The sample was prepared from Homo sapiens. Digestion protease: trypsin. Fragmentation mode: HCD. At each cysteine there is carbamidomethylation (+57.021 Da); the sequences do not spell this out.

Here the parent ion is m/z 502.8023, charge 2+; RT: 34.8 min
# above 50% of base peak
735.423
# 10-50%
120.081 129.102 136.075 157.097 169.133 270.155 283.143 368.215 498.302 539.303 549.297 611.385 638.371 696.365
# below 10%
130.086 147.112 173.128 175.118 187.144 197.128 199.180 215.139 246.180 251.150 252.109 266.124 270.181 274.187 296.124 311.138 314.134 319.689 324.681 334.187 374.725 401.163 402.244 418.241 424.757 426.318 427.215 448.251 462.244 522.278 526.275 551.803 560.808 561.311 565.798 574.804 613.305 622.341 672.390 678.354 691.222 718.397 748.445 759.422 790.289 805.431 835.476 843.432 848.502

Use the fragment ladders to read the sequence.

Given a precursor m/z of 502.8023 and a charge of 2+, the neutral mass equals 1003.590 Da.

y ladder from the C-terminus, baseline water + proton = 19.018:
y1 175.118: +156.100 = R
y2 274.187: +99.069 = V
y3 402.244: +128.057 = Q
y4 539.303: +137.059 = H
y5 638.371: +99.068 = V
y6 735.423: +97.052 = P
y7 848.502: +113.079 = L/I
From: last y ion; to: whole peptide (MH+); difference: 156.10 = a gap that fits R, or G + V (order open)

The b ions, taken from the N-terminus, build up from a proton (1.007):
b? 157.097: +156.090 = a gap that fits R, or G + V (order open)
b? 270.181: +113.084 = L/I

Sequence with mass gaps: [156.090 Da]LPVHQVR. Read L as L or I.

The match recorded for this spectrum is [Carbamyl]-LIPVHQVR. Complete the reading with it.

156.090 = [Carbamyl]-L (calculated 156.090)
Total: 1003.593 Da calculated, 1003.590 Da from the precursor.

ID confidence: 0.99
Assigned peaks:
735.423  y6
368.215  y6(2+)
157.097  b1
539.303  y4
129.102  a1
270.155  y4(2+)
169.133  int PV-CO
638.371  y5
175.118  y1
402.244  y3
718.397  y6-NH3
197.128  int PV
319.689  y5(2+)
561.311  int PVHQV
424.757  y7(2+)
462.244  int PVHQ
270.181  b2
274.187  y2
522.278  y4-NH3
334.187  int PVH
266.124  int HQ
848.502  y7